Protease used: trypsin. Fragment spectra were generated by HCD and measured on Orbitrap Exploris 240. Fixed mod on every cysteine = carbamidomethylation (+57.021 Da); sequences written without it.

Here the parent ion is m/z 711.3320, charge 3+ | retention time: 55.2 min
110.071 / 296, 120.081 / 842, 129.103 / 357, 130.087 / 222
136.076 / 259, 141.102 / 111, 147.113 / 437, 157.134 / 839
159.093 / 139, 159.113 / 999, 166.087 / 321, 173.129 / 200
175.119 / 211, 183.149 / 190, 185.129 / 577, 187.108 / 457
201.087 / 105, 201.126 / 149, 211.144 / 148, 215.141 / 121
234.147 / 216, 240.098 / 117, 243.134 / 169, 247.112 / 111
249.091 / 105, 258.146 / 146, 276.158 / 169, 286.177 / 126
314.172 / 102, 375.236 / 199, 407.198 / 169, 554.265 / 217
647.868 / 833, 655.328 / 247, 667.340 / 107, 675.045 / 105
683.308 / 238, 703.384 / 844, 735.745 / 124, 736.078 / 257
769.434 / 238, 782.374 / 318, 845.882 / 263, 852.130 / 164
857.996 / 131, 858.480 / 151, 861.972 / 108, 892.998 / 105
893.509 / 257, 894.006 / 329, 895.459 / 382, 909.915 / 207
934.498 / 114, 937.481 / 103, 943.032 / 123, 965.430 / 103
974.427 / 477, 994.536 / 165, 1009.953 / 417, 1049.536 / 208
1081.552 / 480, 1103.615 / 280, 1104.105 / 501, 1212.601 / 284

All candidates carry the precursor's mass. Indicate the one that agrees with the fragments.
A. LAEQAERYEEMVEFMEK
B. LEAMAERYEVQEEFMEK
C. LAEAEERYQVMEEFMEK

Final answer: A, LAEQAERYEEMVEFMEK.

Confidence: very high
Peak assignments: 147.113 [y1]; 276.158 [y2]; 407.198 [y3]; 554.265 [y4]; 683.308 [y5]; 782.374 [y6]; 845.882 [y13(2+)]; 909.915 [y14(2+)]; 974.427 [y15(2+)]; 1009.953 [y16(2+)]; 185.129 [b2]; 314.172 [b3]; 129.103 [y1-H2O]; 130.087 [y1-NH3]; 258.146 [y2-H2O]; 965.430 [y15-H2O(2+)]; 157.134 [a2]; 286.177 [a3]; 120.081 [imm F]; 136.076 [imm Y]